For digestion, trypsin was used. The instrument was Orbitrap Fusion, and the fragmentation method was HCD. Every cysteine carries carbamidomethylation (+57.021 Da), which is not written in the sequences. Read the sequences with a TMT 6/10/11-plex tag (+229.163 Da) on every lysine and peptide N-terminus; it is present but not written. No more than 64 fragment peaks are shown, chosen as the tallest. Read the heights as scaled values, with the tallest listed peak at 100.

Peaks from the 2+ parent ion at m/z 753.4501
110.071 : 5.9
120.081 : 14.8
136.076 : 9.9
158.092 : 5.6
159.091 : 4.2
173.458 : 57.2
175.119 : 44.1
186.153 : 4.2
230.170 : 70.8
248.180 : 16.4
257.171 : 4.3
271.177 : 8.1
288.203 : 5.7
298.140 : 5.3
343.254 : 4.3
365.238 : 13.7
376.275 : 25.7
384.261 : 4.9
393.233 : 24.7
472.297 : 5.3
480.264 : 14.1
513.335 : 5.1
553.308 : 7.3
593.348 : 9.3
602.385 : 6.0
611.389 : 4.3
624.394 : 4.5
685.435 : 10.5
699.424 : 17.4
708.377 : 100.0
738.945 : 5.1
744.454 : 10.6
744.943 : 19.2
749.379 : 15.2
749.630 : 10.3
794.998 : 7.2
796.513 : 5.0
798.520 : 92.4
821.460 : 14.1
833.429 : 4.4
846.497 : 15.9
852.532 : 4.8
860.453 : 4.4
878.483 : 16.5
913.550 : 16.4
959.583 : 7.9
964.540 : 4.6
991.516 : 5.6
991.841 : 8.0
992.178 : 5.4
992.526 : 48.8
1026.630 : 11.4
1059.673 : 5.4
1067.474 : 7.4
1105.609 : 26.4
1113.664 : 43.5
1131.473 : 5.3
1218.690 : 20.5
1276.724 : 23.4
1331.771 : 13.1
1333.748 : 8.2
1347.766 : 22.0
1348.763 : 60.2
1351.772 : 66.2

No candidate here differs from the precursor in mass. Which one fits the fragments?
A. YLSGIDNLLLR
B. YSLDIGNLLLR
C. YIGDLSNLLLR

B; YSLDIGNLLLR. The counts of b and y ions that match are 11 for A, 17 for B and 9 for C.

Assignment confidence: 0.99
Peak assignments: 136.076 imm Y, 158.092 y1-NH3, 175.119 y1, 230.170 cleaved tag, 271.177 y2-NH3, 288.203 y2, 365.238 a1, 384.261 y3-NH3, 393.233 b1, 480.264 b2, 593.348 b3, 611.389 y5-NH3, 685.435 y6, 708.377 b4, 798.520 y7, 821.460 b5, 878.483 b6, 913.550 y8, 992.526 b7, 1026.630 y9, 1105.609 b8, 1113.664 y10, 1218.690 b9, 1331.771 b10